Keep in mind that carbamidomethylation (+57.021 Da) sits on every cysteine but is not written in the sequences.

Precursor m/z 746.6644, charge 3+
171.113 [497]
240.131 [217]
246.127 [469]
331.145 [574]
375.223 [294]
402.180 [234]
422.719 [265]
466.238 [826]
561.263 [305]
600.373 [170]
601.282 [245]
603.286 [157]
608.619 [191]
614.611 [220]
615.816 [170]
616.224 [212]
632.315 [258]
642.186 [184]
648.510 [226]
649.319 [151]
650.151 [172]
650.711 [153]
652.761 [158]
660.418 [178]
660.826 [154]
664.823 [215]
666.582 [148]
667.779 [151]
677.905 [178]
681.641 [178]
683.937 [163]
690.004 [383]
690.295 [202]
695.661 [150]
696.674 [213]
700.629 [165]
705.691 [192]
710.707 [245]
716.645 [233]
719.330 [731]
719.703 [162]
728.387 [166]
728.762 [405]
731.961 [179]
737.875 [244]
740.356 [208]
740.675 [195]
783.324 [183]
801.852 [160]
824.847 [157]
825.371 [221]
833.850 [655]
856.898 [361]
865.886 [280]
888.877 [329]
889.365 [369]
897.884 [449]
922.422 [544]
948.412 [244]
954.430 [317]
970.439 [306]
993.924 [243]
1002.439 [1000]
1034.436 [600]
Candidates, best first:
#1 AVCLQTWHM(ox)M(ox)TQSAADAER [very likely]
Modified residues: oxidation on M9 and oxidation on M10; Molecular formula: C91H144N28O32S3; Calculated mass: 2236.9664 Da; Matched intensity: 42%; Bond coverage: 8 of 18; Measured neutral mass: 2236.971 Da; Order not shown by the fragments: A1-V2, H8-Q12, S13-A14, A15-R19
Matched peaks:
171.113 [497] b2
240.131 [217] unknown
246.127 [469] unknown
331.145 [574] b3
375.223 [294] unknown
402.180 [234] int CLQ
422.719 [265] unknown
466.238 [826] unknown
561.263 [305] y5
600.373 [170] unknown
601.282 [245] unknown
603.286 [157] unknown
608.619 [191] unknown
614.611 [220] unknown
615.816 [170] unknown
616.224 [212] unknown
632.315 [258] unknown
642.186 [184] unknown
648.510 [226] unknown
649.319 [151] unknown
650.151 [172] unknown
650.711 [153] unknown
652.761 [158] unknown
660.418 [178] unknown
660.826 [154] unknown
664.823 [215] unknown
666.582 [148] unknown
667.779 [151] unknown
677.905 [178] unknown
681.641 [178] unknown
683.937 [163] unknown
690.004 [383] unknown
690.295 [202] y12++
695.661 [150] unknown
696.674 [213] unknown
700.629 [165] unknown
705.691 [192] unknown
710.707 [245] unknown
716.645 [233] unknown
719.330 [731] y7
719.703 [162] unknown
728.387 [166] unknown
728.762 [405] unknown
731.961 [179] unknown
737.875 [244] unknown
740.356 [208] unknown
740.675 [195] unknown
783.324 [183] y13++
801.852 [160] y14-CH4SO++
824.847 [157] y14-H2O++
825.371 [221] unknown
833.850 [655] y14++
856.898 [361] unknown
865.886 [280] b15-H2O++
888.877 [329] y15-H2O++
889.365 [369] y15-NH3++
897.884 [449] y15++
922.422 [544] y16-CH4SO++
948.412 [244] unknown
954.430 [317] y16++
970.439 [306] unknown
993.924 [243] unknown
1002.439 [1000] y17-CH4SO++
1034.436 [600] y17++

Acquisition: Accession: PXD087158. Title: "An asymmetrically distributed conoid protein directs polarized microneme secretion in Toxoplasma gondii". The sample is from Toxoplasma gondii ME49. Sample details: extract: streptavidin enrichment of biotinylated proteins, in-gel tryptic digest. The digestion used trypsin.